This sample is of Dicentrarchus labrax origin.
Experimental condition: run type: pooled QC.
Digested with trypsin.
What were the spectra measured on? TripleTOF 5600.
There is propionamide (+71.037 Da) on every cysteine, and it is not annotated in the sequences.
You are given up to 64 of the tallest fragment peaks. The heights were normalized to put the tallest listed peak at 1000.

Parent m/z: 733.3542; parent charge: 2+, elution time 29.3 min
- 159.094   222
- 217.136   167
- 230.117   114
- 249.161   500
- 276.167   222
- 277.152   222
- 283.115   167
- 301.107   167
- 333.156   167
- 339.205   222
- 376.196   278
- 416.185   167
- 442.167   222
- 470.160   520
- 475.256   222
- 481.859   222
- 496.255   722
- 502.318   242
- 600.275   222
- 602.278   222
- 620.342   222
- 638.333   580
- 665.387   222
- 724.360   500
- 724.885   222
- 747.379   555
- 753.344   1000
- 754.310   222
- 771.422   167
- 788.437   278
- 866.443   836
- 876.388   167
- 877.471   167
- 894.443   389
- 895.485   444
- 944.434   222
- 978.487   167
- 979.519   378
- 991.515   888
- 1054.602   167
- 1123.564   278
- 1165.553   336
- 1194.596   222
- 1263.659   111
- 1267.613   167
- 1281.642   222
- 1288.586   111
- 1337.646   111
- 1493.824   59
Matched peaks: 376.196 = y3 +SNR | 475.256 = y4 +V | 638.333 = y5 +Y | 753.344 = y6 +D | 866.443 = y7 +I | 979.519 = y8 +L | 1337.646 = y11 +GDW | 600.275 = b5 | 470.160 = b4-NH3 | 724.360 = precursor-H2O(2+) | 159.094 = imm(W)
Interpretation: QGDWLIDYVSNR
Match probability: 99%
Modified residues: none; Precursor mass error: -4.0 ppm; Bond coverage: 7 of 11; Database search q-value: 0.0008; Neutral mass: 1464.694 Da; Order taken from the database: G2-W4, S10-R12